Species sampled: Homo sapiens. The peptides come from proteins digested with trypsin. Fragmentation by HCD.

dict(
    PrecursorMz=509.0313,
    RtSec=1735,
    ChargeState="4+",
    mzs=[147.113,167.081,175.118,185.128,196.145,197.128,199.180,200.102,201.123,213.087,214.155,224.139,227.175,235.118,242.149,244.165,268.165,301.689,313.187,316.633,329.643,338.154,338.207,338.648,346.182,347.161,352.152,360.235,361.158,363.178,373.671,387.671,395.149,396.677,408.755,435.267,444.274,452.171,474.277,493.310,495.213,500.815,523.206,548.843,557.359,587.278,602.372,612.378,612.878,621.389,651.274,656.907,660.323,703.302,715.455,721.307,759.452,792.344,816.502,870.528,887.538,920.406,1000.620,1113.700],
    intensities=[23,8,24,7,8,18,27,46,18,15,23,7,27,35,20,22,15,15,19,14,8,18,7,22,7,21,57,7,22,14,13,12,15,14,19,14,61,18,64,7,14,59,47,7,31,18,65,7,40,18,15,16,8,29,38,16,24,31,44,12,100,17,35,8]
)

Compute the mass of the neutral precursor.
The expression (m/z − 1.00728) × 4 evaluates to 2032.096 Da.

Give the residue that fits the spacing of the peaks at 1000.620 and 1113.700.
Spacing 113.080 -> leucine or isoleucine (L/I), residue mass 113.084.

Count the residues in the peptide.
A total of 19 residues.

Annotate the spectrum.
147.113: y1 +K
360.235: y3 +GR
474.277: y4 +N
602.372: y5 +K
301.689: y5^2
715.455: y6 +L
816.502: y7 +T
408.755: y7^2
887.538: y8 +A
444.274: y8^2
1000.620: y9 +I
500.815: y9^2
1113.700: y10 +L
557.359: y10^2
621.389: y11^2 +Q
656.907: y12^2 +A
363.178: b4
523.206: b5 +C[Carbamidomethyl]
721.307: b7 +PT
361.158: b7^2
792.344: b8 +A
396.677: b8^2
920.406: b9 +Q
435.267: y8-H2O^2
548.843: y10-NH3^2
612.378: y11-H2O^2
612.878: y11-NH3^2
703.302: b7-H2O
352.152: b7-H2O^2
387.671: b8-H2O^2
495.213: a5
185.128: IA internal
199.180: LI-CO internal
200.102: AQ internal
214.155: QL-CO internal
227.175: LI internal
235.118: PH internal
242.149: QL internal
313.187: AQL internal
395.149: PHC[Carbamidomethyl] internal
452.171: GPHC[Carbamidomethyl] internal

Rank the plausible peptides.
AGPHC[Carbamidomethyl]PTAQLIATLKNGRK
ID confidence: 99%
Close rivals: none in contention

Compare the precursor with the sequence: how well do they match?
The theoretical value, m/z 509.0323, yields a relative error of -1.9 ppm.

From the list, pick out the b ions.
b4, b5, b7, b8 and b9.

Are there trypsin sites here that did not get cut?
Missed after K15 and R18; count 2.

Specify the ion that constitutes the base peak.
The ion y8 gives the peak at m/z 887.538; it corresponds to the last 8 residues (ATLKNGRK), charge 1+.